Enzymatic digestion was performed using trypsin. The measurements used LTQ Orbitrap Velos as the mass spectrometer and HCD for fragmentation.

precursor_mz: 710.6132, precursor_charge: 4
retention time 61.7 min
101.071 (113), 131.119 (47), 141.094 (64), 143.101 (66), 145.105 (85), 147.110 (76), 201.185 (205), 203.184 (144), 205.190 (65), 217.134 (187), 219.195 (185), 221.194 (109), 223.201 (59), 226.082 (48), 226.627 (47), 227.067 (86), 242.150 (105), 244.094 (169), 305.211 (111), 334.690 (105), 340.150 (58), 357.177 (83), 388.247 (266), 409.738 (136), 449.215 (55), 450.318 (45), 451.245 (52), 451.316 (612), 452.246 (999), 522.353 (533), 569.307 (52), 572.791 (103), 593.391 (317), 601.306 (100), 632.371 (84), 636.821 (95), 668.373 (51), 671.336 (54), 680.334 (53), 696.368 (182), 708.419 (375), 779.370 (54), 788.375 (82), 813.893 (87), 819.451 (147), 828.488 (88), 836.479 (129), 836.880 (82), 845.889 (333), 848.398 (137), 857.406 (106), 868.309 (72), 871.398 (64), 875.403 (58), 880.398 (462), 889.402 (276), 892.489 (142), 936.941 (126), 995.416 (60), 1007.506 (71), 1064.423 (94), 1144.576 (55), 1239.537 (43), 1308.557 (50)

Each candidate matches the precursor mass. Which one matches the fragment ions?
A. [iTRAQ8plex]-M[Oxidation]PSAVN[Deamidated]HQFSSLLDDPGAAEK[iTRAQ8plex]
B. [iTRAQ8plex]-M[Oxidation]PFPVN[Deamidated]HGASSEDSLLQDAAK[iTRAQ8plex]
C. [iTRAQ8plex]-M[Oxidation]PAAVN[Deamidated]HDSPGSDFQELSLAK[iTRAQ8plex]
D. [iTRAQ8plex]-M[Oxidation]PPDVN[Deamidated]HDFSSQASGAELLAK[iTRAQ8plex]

B ([iTRAQ8plex]-M[Oxidation]PFPVN[Deamidated]HGASSEDSLLQDAAK[iTRAQ8plex]). How many b and y ions match? 2 for A, 17 for B, 4 for C and 3 for D.

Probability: 98%
Peak labels:
b1 452.25
y1 451.32
y2 522.35
b14-H2O++ 880.40
y4 708.42
b13++ 845.89
y3 593.39
b14++ 889.40
b3 696.37
QD internal 244.09
y5-NH3 819.45
b5 892.49
y5-H2O++ 409.74
y5 836.48
b15-H2O++ 936.94
imm. Q 101.07
cleaved tag 305.21
LQ internal 242.15
b7++ 572.79
b8++ 601.31
b9++ 636.82
b5-CH4SO 828.49
b3-CH4SO 632.37
LQD internal 357.18
b12++ 788.38
b13-H2O++ 836.88
b6 1007.51
PVN[Deamidated]H internal 449.22
b7 1144.58
b10-H2O++ 671.34
b12-H2O++ 779.37
b10++ 680.33
a3 668.37